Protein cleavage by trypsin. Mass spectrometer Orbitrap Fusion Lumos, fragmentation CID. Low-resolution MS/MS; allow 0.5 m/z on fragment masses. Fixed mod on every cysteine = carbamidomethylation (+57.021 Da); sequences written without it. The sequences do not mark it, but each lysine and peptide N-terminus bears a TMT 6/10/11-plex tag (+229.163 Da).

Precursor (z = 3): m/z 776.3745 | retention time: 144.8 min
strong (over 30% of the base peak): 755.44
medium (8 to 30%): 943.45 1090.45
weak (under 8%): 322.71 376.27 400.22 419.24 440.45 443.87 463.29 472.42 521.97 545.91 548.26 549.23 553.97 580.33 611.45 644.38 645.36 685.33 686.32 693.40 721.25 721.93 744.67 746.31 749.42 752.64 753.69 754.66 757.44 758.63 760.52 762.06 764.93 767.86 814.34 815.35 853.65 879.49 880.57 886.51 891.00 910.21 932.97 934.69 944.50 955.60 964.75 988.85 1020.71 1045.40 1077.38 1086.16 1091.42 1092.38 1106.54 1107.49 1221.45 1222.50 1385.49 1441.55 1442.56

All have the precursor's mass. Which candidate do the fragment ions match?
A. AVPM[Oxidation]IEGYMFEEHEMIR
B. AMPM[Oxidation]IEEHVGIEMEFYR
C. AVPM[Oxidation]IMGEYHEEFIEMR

A: AVPM[Oxidation]IEGYMFEEHEMIR. Series b and y, matched ions: 20 for A, 1 for B and 9 for C.

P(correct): 0.99
Interpreted peaks:
b2: 400.22
y3: 419.24
y8 2+: 545.91
y4: 548.26
y4 13C: 549.23
b8 2+: 553.97
b4: 644.38
b4 13C: 645.36
y5: 685.33
y5 13C: 686.32
y11 2+: 721.25
b5: 757.44
y6: 814.34
y6 13C: 815.35
b6: 886.51
b7 or y7: 943.45
y8: 1090.45
b8: 1106.54
b8 13C: 1107.49
y9: 1221.45
y11: 1441.55